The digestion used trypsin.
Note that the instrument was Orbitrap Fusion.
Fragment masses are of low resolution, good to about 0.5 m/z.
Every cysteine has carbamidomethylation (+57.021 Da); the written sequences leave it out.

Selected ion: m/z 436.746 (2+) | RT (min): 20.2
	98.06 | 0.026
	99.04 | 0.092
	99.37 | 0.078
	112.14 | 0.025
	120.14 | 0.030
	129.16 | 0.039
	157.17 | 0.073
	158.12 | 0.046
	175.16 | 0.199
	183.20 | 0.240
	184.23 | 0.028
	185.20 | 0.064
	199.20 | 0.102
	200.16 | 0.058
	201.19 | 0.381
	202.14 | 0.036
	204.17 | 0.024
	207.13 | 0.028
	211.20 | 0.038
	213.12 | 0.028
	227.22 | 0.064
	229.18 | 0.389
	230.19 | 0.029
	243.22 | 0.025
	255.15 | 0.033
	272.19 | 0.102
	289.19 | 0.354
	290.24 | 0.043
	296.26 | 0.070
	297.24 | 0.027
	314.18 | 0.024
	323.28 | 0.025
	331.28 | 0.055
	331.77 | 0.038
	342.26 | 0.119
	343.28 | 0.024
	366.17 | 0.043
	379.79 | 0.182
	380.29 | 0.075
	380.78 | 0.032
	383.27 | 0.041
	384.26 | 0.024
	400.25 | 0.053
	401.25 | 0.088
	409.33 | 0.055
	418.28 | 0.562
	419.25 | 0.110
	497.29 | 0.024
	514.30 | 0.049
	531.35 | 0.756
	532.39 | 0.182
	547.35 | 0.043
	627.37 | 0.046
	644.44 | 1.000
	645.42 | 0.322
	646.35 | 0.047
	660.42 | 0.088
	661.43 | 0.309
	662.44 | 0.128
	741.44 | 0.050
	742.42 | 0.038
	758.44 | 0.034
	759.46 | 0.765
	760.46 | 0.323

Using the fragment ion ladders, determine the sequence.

The precursor at m/z 436.746 with charge 2+ has a neutral mass of 871.477 Da.

y ladder, starting at 19.018 for water plus a proton, read from the C-terminus:
y1 175.16: +156.14 = R
y2 289.19: +114.03 = N
y3 418.28: +129.09 = E
y4 531.35: +113.07 = L/I
y5 644.44: +113.09 = L/I
y6 759.46: +115.02 = D
Delta mass, final y ion to intact peptide (MH+): 113.02 = L/I

b ions: N-terminus first, starting mass one proton (1.007):
b2 229.18: +228.17 = tentatively D + L/I, or E + V, or M + P, or N + N, order unknown
b3 342.26: +113.08 = L/I

The peptide comes out as LDLLENR, calculated mass 871.476 Da. Note that the steps do not separate L from I.

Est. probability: 99%
Fragment matches:
175.16,y1+
289.19,y2+
418.28,y3+
531.35,y4+
644.44,y5+
759.46,y6+
380.29,y6++
229.18,b2+
342.26,b3+
157.17,y1-H2O+
272.19,y2-NH3+
400.25,y3-H2O+
401.25,y3-NH3+
514.30,y4-NH3+
627.37,y5-NH3+
741.44,y6-H2O+
211.20,b2-H2O+
201.19,a2+
419.25,y3+ isotope
532.39,y4+ isotope
645.42,y5+ isotope
760.46,y6+ isotope